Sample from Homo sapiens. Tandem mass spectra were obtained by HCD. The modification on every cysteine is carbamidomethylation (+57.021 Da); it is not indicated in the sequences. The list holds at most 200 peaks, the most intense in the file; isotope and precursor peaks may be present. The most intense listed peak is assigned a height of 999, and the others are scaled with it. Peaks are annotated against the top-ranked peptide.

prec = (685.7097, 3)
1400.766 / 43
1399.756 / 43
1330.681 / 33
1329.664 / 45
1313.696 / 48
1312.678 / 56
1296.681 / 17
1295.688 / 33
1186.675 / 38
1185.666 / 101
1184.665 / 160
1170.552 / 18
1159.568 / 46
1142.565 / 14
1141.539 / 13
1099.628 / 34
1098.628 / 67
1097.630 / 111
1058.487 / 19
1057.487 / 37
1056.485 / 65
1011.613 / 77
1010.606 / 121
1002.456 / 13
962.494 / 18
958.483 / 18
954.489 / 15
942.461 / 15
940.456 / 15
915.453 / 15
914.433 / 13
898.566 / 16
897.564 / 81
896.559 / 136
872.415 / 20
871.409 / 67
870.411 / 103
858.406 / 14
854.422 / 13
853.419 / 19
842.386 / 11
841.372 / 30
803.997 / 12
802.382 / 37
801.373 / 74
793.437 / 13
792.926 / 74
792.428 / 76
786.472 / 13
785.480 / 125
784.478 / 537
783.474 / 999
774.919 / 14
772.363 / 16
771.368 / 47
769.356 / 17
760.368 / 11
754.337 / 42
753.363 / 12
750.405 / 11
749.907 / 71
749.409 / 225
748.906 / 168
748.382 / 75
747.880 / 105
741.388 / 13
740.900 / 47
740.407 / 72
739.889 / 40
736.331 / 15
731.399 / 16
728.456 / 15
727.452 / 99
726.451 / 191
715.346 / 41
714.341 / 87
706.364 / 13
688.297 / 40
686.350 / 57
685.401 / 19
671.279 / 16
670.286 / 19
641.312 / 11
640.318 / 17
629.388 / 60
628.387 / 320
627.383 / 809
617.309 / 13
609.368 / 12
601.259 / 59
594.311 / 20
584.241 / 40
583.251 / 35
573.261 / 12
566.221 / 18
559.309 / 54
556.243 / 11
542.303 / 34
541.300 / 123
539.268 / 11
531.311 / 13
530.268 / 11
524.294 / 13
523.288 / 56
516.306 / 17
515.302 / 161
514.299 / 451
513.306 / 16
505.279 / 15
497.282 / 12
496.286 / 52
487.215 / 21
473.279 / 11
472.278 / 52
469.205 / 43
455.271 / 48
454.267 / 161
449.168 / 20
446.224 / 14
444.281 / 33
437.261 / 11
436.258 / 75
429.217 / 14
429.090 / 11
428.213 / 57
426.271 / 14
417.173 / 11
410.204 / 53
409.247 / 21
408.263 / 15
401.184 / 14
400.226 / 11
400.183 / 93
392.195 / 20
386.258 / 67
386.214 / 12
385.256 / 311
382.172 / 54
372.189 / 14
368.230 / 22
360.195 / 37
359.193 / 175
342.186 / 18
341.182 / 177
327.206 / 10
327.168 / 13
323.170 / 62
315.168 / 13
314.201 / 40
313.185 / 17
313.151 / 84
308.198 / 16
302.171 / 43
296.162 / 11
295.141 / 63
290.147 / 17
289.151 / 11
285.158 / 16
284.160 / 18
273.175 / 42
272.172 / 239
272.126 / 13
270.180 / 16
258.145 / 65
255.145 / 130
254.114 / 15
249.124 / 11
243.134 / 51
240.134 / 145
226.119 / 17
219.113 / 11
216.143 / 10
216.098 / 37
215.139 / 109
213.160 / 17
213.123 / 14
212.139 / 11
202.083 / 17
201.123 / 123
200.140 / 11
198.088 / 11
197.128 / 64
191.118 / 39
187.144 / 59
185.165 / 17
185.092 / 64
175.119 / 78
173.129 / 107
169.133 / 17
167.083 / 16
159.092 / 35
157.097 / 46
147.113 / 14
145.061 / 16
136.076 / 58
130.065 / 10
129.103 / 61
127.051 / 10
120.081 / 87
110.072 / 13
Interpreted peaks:
175.119 y1 +R
272.172 y2 +P
385.256 y3 +L
514.299 y4 +E
627.383 y5 +L
726.451 y6 +V
783.474 y7 +G
896.559 y8 +L
1010.606 y9 +N
1097.630 y10 +S
1184.665 y11 +S
1399.756 y13 +SQ
748.906 y14++ +P
792.428 y15++ +S
145.061 b2 +GS
258.145 b3 +L
359.193 b4 +T
472.278 b5 +L
559.309 b6 +S
958.483 b10
1159.568 b12 +SN
1329.664 b14 +LG
255.145 y2-NH3
368.230 y3-NH3
496.286 y4-H2O
609.368 y5-H2O
1295.688 y12-NH3
127.051 b2-H2O
240.134 b3-H2O
341.182 b4-H2O
454.267 b5-H2O
541.300 b6-H2O
1141.539 b12-H2O
444.281 a5
531.311 a6
129.103 GV-CO internal
157.097 GV internal
167.083 SP-H2O internal
173.129 SL-CO internal
185.092 SP internal
185.165 VL-CO internal
187.144 LT-CO internal
197.128 LT-H2O internal
198.088 SQ-H2O internal
201.123 SL internal
202.083 SN internal
213.160 VL internal
215.139 LT internal
216.098 SQ internal
243.134 LE internal
254.114 SPS-H2O internal
270.180 LGV internal
272.126 SPS internal
284.160 SLT-H2O internal
285.158 NLG internal
295.141 PSQ-H2O internal
302.171 SLT internal
313.151 PSQ internal
315.168 SNL internal
372.189 SNLG internal
400.183 SPSQ internal
417.173 QSSN internal
487.215 PSQSS internal
601.259 PSQSSN internal
216.143 LT internal iso1
273.175 y2 iso1
342.186 b4-H2O iso1
360.195 b4 iso1
386.258 y3 iso1
401.184 SPSQ internal iso1
455.271 b5-H2O iso1
473.279 b5 iso1
515.302 y4 iso1
516.306 y4 iso2
542.303 b6-H2O iso1
628.387 y5 iso1
629.388 y5 iso2
727.452 y6 iso1
728.456 y6 iso2
749.409 y14++ iso1
749.907 y14++ iso2
750.405 y14++ iso3
784.478 y7 iso1
785.480 y7 iso2
792.926 y15++ iso1
897.564 y8 iso1
898.566 y8 iso2
1011.613 y9 iso1
1098.628 y10 iso1
1099.628 y10 iso2
1185.666 y11 iso1
1186.675 y11 iso2
1296.681 y12-NH3 iso1
1400.766 y13 iso1
Putative IDs:
1) GSLTLSPSQSSNLGVLELPR (firm, 99%)
Modifications: none; Monoisotopic mass: 2054.1008 Da; Precursor error: +3.2 ppm; Bonds covered: 17 of 19